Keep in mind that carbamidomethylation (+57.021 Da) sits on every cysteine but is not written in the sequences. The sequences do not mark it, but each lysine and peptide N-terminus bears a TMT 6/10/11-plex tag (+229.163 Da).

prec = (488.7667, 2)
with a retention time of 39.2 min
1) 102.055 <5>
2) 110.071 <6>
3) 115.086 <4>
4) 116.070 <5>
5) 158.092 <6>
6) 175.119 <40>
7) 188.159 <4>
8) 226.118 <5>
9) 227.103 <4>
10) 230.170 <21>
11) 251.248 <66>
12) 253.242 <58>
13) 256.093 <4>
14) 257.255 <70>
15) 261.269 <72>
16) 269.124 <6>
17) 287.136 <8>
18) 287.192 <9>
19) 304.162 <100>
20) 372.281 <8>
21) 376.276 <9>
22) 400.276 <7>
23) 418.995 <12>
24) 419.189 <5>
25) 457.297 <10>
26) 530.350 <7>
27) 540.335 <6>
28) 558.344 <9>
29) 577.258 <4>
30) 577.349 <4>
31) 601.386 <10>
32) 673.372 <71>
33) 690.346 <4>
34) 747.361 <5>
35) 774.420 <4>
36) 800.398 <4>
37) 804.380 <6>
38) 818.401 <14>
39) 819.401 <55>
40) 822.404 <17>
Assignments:
175.119 y1 +R
304.162 y2 +E
419.189 y3 +D
577.258 y5 +GT
690.346 y6 +L
287.192 b1 +G
400.276 b2 +L
457.297 b3 +G
558.344 b4 +T
673.372 b5 +D
158.092 y1-NH3
287.136 y2-NH3
540.335 b4-H2O
372.281 a2
530.350 a4
102.055 imm(E)
230.170 intact tag
What it could be:
  GLGTDER 0.99
PTMs: only the fixed ones; Calculated monoisotopic mass: 975.5188 Da; Mass error: +0.0 ppm; Share of listed intensity explained: 42%; Bond coverage: 6 of 6; Protein match: Annexin (MGAL_10B046740, A0A8B6HK48); Location: 314-320

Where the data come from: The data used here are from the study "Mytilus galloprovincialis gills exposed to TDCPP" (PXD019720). The sample material stems from Mytilus galloprovincialis. Protein digestion was performed with trypsin. Data were collected on LTQ Orbitrap Elite.